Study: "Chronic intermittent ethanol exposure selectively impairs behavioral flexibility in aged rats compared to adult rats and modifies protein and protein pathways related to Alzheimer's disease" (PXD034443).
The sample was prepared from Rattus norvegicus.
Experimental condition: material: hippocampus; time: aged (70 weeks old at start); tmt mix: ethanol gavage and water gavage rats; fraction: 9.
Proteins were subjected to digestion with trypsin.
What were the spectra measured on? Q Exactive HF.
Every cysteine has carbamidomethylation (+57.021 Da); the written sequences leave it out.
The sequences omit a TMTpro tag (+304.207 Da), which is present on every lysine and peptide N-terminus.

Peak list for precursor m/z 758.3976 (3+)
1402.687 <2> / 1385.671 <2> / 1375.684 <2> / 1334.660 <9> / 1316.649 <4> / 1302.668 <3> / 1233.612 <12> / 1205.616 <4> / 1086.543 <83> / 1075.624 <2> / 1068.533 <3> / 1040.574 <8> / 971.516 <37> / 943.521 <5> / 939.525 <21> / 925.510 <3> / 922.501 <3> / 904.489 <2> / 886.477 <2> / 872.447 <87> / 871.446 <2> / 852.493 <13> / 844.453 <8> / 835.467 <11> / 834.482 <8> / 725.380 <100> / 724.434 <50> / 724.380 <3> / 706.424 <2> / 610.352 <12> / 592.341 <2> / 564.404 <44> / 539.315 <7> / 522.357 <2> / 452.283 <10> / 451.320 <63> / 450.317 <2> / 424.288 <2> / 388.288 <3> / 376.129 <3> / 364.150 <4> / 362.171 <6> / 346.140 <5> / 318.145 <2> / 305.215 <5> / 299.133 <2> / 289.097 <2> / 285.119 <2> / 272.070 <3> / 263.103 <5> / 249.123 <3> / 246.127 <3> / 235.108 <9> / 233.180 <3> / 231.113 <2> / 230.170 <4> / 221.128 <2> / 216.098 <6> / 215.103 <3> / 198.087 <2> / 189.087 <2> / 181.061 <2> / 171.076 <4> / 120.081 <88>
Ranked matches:
1) FSADFVDFTSQCLK [confident, 99%]
Molecular formula: C91[13C]14H159N19[15N]4O30S
Monoisotopic mass: 2272.1695 Da
Precursor mass error: +0.6 ppm
Matched intensity: 94%
Cleavages seen: 13 of 13
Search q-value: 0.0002
Protein's organism: Rattus norvegicus
Order taken from the database: none
Peak labels:
m/z 120.081: F immonium
m/z 171.076: internal TS-H2O
m/z 189.087: internal TS
m/z 198.087: internal SQ-H2O
m/z 215.103: internal VD
m/z 216.098: internal SQ
m/z 221.128: internal FT-CO
m/z 231.113: internal FT-H2O
m/z 235.108: internal DF-CO
m/z 249.123: internal FT
m/z 263.103: internal DF
m/z 289.097: internal QC
m/z 305.215: tag ion
m/z 346.140: internal DFT-H2O
m/z 362.171: internal DFV
m/z 364.150: internal DFT
m/z 376.129: internal SQC
m/z 424.288: a(1)
m/z 451.320: y(1)
m/z 452.283: b(1)
m/z 539.315: b(2)
m/z 564.404: y(2)
m/z 592.341: b(3)-H2O
m/z 610.352: b(3)
m/z 706.424: y(3)-H2O
m/z 724.434: y(3)
m/z 725.380: b(4)
m/z 834.482: y(4)-H2O
m/z 835.467: y(4)-NH3
m/z 844.453: a(5)
m/z 852.493: y(4)
m/z 872.447: b(5)
m/z 922.501: y(5)-NH3
m/z 939.525: y(5)
m/z 943.521: a(6)
m/z 971.516: b(6)
m/z 1040.574: y(6)
m/z 1068.533: b(7)-H2O
m/z 1086.543: b(7)
m/z 1205.616: a(8)
m/z 1233.612: b(8)
m/z 1302.668: y(8)
m/z 1316.649: b(9)-H2O
m/z 1334.660: b(9)